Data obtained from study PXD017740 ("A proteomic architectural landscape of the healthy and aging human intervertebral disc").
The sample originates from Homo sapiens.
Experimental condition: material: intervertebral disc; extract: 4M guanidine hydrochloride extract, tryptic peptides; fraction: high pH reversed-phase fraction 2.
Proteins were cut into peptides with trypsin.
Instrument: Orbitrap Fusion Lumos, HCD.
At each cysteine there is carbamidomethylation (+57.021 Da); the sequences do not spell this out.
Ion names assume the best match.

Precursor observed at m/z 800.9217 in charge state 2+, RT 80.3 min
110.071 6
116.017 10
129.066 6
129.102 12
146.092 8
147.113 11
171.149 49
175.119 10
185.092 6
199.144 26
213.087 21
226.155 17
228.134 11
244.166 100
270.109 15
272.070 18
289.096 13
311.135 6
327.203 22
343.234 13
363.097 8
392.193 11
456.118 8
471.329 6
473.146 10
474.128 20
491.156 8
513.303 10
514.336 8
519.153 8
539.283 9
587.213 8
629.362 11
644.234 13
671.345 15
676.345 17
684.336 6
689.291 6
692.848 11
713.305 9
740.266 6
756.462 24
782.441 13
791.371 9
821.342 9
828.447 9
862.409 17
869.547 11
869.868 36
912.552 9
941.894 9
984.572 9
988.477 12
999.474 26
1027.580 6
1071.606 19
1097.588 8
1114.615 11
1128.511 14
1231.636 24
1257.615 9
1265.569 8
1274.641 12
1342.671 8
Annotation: 129.102 = y1-H2O, 147.113 = y1, 171.149 = a2, 199.144 = b2, 226.155 = y2-H2O, 244.166 = y2, 327.203 = b3, 343.234 = y3, 363.097 = CSD internal, 491.156 = QCSD internal, 514.336 = y4, 629.362 = y5, 689.291 = b6, 692.848 = y12-H2O++, 782.441 = y7-NH3, 912.552 = y8, 1027.580 = y9, 1097.588 = y10-NH3, 1114.615 = y10, 1257.615 = y11-NH3, 1274.641 = y11
Proposed peptides:
1) VVQCSDLGLDK[+43.0058]VPK: 85%
PTMs: carbamylation on K11 | Molecular formula: C68H117N19O23S | Calculated mass: 1599.8290 Da | Precursor mass error: -0.1 ppm | Explained intensity: 41% | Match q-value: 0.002 | Order not shown by the fragments: L7-L9